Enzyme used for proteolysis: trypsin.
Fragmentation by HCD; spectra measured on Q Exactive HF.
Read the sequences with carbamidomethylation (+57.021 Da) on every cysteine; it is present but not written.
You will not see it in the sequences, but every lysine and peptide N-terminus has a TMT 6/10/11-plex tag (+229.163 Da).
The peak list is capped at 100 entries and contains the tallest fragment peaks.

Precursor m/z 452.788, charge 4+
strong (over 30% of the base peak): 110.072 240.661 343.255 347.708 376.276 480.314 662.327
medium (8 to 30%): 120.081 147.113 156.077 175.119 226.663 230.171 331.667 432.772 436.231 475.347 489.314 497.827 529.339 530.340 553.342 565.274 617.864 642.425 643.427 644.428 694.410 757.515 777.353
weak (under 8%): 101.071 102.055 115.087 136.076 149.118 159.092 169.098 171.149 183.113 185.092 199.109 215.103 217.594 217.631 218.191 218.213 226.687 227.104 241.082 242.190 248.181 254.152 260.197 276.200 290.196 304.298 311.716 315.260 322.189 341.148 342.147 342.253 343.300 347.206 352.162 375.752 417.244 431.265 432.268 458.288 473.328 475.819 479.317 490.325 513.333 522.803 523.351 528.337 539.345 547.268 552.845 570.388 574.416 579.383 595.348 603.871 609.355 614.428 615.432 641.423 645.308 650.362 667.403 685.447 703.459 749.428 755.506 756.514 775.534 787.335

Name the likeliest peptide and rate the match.
1) KYNLQEVVK: 99%

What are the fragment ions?
y1 376.28, y2 475.35, y3 574.42, y4 703.46, b2++ 375.75, b3++ 432.77, b4++ 489.31, b5++ 553.34, b6++ 617.86, b7++ 667.40, y4-H2O 685.45, b4-H2O++ 480.31, b6-NH3++ 609.36, imm(Q) 101.07, imm(E) 102.06, imm(Y) 136.08, tag ion 230.17
Apparently also in the isolation window: LHVDPENFR (3+), giving y1 175.12, y2 322.19, y3 436.23, y4 565.27, b3 579.38, y5 662.33, b4 694.41, y6 777.35